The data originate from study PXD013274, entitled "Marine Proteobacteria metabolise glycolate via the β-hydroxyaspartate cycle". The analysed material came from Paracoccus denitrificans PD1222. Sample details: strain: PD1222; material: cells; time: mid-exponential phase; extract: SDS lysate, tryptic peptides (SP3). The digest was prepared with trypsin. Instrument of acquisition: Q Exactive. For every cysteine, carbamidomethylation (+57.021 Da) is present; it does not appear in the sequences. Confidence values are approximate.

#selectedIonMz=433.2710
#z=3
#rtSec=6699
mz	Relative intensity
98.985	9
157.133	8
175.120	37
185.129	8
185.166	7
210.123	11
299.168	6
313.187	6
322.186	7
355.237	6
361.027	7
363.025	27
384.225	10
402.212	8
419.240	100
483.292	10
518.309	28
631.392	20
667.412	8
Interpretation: LAQAVLALVPFR, 0.99
Modifications: none; Calculated mass: 1296.7918 Da; Error: -0.5 ppm; Backbone bonds with an ion: 9 of 11; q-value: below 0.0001; Protein match: Probable queuosine precursor transporter (Pden_2662, A1B5F5); Location: 179-190; Organism: Paracoccus denitrificans
Fragment annotation: y1 = 175.120, y2 = 322.186, y3 = 419.240, y3++ = 210.123, y4 = 518.309, y5 = 631.392, b2 = 185.129, b3 = 313.187, b4 = 384.225, b5 = 483.292, b7 = 667.412, y3-NH3 = 402.212, a2 = 157.133, internal AVLA = 355.237